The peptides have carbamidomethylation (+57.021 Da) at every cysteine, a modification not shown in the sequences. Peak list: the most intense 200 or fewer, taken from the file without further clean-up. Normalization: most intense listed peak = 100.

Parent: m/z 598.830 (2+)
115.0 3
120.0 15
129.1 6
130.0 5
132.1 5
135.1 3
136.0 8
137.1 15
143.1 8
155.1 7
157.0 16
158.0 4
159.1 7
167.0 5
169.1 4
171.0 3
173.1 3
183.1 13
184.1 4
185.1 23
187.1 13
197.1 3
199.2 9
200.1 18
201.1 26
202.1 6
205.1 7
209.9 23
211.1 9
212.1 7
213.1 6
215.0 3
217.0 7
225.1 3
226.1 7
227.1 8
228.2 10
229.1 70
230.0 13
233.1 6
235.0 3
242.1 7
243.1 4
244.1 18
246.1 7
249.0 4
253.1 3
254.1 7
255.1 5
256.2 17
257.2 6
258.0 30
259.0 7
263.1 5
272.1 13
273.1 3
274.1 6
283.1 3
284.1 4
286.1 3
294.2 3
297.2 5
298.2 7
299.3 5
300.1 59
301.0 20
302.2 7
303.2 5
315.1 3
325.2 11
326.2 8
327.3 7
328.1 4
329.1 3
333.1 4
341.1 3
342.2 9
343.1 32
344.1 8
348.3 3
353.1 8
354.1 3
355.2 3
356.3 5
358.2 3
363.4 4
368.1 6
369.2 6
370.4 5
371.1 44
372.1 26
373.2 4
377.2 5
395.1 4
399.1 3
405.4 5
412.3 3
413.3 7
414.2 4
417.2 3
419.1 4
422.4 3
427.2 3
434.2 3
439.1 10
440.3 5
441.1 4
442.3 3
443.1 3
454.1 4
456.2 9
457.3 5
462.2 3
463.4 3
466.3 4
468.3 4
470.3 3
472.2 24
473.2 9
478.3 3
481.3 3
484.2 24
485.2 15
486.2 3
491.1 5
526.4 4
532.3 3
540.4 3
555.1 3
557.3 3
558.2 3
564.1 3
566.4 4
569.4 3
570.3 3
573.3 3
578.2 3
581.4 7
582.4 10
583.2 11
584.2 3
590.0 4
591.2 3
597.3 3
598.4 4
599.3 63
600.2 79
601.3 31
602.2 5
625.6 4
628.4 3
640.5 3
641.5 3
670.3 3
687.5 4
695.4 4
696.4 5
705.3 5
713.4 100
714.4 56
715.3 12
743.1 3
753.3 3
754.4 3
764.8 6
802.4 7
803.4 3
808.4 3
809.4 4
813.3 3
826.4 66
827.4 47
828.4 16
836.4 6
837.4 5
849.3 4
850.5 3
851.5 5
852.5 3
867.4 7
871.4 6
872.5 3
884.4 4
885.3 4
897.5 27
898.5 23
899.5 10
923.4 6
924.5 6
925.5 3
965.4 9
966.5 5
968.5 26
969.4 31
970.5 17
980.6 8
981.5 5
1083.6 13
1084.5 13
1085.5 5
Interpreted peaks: 185.1 y1, 343.1 y3, 472.2 y4, 713.4 y6, 826.4 y7, 897.5 y8, 968.5 y9, 1083.6 y10, 229.1 b2, 300.1 b3, 371.1 b4, 484.2 b5, 325.2 y3-H2O, 583.2 y5-NH3, 695.4 y6-H2O, 808.4 y7-H2O, 353.1 b4-H2O, 836.4 b8-H2O, 201.1 a2, 456.2 a5, 272.1 y2 or a3, 473.2 y4 isotope, 584.2 y5-NH3 isotope, 714.4 y6 isotope
Possible peptides:
* LDAALLQEASR[+10.0083]: 0.99
Elemental formula: C44[13C]6H87N11[15N]4O18
Intensity explained: 34%
Observed mass: 1195.645 Da

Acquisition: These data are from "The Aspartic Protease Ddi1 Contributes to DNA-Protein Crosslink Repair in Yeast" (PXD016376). Taxon: Saccharomyces cerevisiae. The sample: material: chromatin fraction. Peptides were generated by digestion with trypsin. The mass spectrometer used was Orbitrap Fusion, with HCD as the fragmentation method. Expect fragment mass errors of up to 0.5 m/z.